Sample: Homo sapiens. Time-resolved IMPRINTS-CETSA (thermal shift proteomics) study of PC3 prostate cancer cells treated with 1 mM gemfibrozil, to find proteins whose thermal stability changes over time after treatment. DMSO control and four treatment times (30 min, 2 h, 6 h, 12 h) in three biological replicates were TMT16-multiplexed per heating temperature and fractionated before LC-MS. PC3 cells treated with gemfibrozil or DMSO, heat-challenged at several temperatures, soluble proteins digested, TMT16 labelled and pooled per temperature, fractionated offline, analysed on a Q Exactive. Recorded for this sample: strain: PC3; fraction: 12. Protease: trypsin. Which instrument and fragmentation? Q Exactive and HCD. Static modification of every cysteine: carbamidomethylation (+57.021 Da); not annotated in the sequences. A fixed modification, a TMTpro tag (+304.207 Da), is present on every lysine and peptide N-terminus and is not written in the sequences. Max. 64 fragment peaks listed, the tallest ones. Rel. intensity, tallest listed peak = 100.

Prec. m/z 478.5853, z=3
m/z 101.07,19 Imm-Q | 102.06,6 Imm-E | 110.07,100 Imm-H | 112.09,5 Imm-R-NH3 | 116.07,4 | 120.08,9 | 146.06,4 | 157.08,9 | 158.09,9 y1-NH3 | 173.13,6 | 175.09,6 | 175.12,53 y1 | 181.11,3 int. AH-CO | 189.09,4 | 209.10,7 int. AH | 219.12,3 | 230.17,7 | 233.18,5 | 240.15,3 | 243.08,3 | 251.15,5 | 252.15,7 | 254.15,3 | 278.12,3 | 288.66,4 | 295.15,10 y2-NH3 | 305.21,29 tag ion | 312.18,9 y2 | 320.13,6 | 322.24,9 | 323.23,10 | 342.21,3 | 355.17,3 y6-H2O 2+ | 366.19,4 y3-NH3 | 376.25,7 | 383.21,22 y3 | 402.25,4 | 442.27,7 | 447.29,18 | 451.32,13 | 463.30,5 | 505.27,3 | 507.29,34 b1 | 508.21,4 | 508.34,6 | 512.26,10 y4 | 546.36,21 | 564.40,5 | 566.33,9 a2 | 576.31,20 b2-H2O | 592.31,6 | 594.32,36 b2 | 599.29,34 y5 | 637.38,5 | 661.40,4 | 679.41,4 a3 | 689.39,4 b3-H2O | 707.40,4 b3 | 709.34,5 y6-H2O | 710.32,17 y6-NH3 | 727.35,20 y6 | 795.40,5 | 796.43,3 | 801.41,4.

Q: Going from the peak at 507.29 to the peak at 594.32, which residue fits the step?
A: A difference of 87.03 is observed; it matches serine (S), residue mass 87.03.

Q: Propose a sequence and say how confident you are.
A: W(+15.99)SLQSEAHR, 0.90

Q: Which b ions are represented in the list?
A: b1, b2 and b3.

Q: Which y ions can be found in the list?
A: y1, y2, y3, y4, y5 and y6.